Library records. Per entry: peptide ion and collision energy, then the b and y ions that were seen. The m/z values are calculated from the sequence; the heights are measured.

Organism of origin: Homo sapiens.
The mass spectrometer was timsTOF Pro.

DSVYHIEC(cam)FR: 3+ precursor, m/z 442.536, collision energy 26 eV
302.135  308 = b3+
322.187  471 = y2+
431.205  471 = y6++
482.218  488 = y3+
512.737  430 = y7++
602.257  419 = b5+
611.261  395 = y4+
724.345  1000 = y5+
861.404  523 = y6+
1024.467  291 = y7+

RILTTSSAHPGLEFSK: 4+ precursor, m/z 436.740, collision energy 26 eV
381.213  896 = y3+
389.211  954 = y7++
484.324  1000 = b4+
510.256  802 = y4+
777.414  651 = y7+

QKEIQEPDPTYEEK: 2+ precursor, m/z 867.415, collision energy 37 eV
386.203  976 = b3+
568.261  708 = y4+
627.346  1000 = b5+
756.389  512 = b6+
766.362  110 = y6+
968.468  585 = b8+
978.441  512 = y8+
1107.484  805 = y9+
1166.569  841 = b10+
1348.627  293 = y11+

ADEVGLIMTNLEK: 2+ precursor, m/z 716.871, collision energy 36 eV
316.114  367 = b3+
389.239  872 = y3+
415.182  679 = b4+
472.204  615 = b5+
503.282  1000 = y4+
585.288  917 = b6+
604.330  395 = y5+
735.371  569 = y6+
848.455  862 = y7+
961.539  707 = y8+
1018.560  633 = y9+
1117.629  468 = y10+
1246.671  211 = y11+

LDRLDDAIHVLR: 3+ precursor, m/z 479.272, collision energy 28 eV
262.669  306 = y4++
288.203  137 = y2+
307.169  166 = b5++
319.211  332 = y5++
354.729  254 = y6++
364.682  233 = b6++
385.219  262 = b3+
387.271  784 = y3+
412.243  306 = y7++
524.330  1000 = y4+
525.272  260 = b9++
526.298  26 = y9++
574.807  274 = b10++
613.330  262 = b5+
631.349  201 = b11++
637.414  175 = y5+
661.862  292 = y11++
708.452  195 = y6+
728.357  472 = b6+
799.394  394 = b7+
823.478  213 = y7+
912.479  639 = b8+
938.505  286 = y8+

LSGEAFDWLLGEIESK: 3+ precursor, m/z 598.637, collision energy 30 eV
234.145  48 = y2+
363.187  153 = y3+
387.187  89 = b4+
388.213  173 = y7++
458.225  34 = b5+
476.271  167 = y4+
605.293  73 = b6+
605.314  171 = y5+
662.336  1000 = y6+
720.320  186 = b7+
775.420  725 = y7+
888.504  114 = y8+
906.399  81 = b8+
1019.483  30 = b9+
1074.583  37 = y9+
1132.567  40 = b10+
1189.610  31 = y10+
1336.678  60 = y11+

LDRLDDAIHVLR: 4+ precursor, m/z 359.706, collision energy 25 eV
262.669  740 = y4++
288.203  293 = y2+
385.219  427 = b3+
387.271  453 = y3+
524.330  1000 = y4+
637.414  387 = y5+
708.452  513 = y6+
728.357  540 = b6+
799.394  433 = b7+
938.505  273 = y8+

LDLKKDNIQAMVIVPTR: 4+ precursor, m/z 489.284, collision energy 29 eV
276.167  805 = y2+
373.219  902 = y3+
414.235  528 = b7++
472.288  1000 = y4+
585.372  398 = y5+
598.392  650 = b5+
684.440  610 = y6+
713.419  236 = b6+
827.462  415 = b7+
940.546  455 = b8+

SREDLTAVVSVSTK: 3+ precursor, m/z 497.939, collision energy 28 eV
248.160  727 = y2+
335.193  555 = y3+
351.674  536 = b6++
434.261  82 = y4+
488.210  682 = b4+
521.293  873 = y5+
601.294  664 = b5+
620.361  1000 = y6+
702.342  709 = b6+
719.430  918 = y7+
773.379  746 = b7+
790.467  664 = y8+
872.447  636 = b8+

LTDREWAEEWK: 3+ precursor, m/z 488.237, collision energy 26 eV
333.192  880 = y2+
436.717  704 = b7++
462.235  432 = y3+
567.272  464 = y8++
591.277  728 = y4+
624.786  960 = y9++
662.314  400 = y5+
675.310  1000 = y10++
801.389  456 = b6+
848.394  680 = y6+

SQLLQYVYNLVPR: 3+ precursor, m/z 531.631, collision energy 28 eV
272.172  586 = y2+
329.182  764 = b3+
371.240  954 = y3+
381.219  356 = y6++
442.266  310 = b4+
484.324  523 = y4+
570.325  581 = b5+
598.367  1000 = y5+
733.388  471 = b6+
761.430  689 = y6+
832.456  276 = b7+
860.499  408 = y7+

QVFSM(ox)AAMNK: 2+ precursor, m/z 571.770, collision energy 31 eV
228.134  839 = b2+
261.156  591 = y2+
392.196  285 = y3+
463.233  350 = y4+
534.270  649 = y5+
681.306  234 = y6+
768.338  307 = y7+
915.406  1000 = y8+

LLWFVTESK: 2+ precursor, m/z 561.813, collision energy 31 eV
234.145  542 = y2+
363.187  500 = y3+
413.255  611 = b3+
464.235  764 = y4+
563.304  1000 = y5+
710.372  611 = y6+
896.451  660 = y7+
1009.535  396 = y8+

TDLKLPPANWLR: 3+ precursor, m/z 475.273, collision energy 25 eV
474.282  625 = y3+
571.345  1000 = b5+
588.325  500 = y4+
659.362  784 = y5+
853.468  750 = y7+